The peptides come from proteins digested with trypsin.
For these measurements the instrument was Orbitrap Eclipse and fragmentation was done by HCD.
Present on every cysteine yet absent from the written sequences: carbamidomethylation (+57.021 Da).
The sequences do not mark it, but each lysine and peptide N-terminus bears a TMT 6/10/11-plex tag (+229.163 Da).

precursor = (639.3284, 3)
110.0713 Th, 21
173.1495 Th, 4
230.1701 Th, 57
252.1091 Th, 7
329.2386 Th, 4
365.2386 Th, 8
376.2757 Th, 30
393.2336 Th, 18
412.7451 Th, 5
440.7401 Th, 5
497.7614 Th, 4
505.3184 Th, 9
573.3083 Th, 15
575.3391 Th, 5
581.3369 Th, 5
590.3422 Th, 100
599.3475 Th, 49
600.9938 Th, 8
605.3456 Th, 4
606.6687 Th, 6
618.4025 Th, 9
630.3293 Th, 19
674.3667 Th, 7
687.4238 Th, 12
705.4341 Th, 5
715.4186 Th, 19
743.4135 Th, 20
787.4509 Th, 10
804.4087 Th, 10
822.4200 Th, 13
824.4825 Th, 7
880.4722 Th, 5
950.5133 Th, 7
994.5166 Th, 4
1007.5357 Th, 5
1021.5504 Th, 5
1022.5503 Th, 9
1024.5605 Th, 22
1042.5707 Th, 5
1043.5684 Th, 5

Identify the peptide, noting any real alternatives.
1) VEDGIHNHS[Phospho]LEK 99%

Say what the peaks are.
110.0713: immonium H; 230.1701: whole tag; 329.2386: b1; 376.2757: y1; 412.7451: y5-H3PO4++; 440.7401: b6++; 497.7614: b7++; 505.3184: y2; 573.3083: b3; 606.6687: precursor-H3PO4+++; 618.4025: y3; 630.3293: b4; 687.4238: y4-H3PO4; 715.4186: a5; 743.4135: b5; 824.4825: y5-H3PO4; 880.4722: b6; 994.5166: b7

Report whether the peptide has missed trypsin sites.
It has none.

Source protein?
Suppressor of forked domain-containing protein (PF3D7_0526500, Q8I3K0), residues 562 to 573.

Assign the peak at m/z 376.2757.
Peak at m/z 376.2757, assigned y1: the last residue (K), charge 1+.

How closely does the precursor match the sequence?
Against the calculated m/z of 639.3275, the error is +1.4 ppm.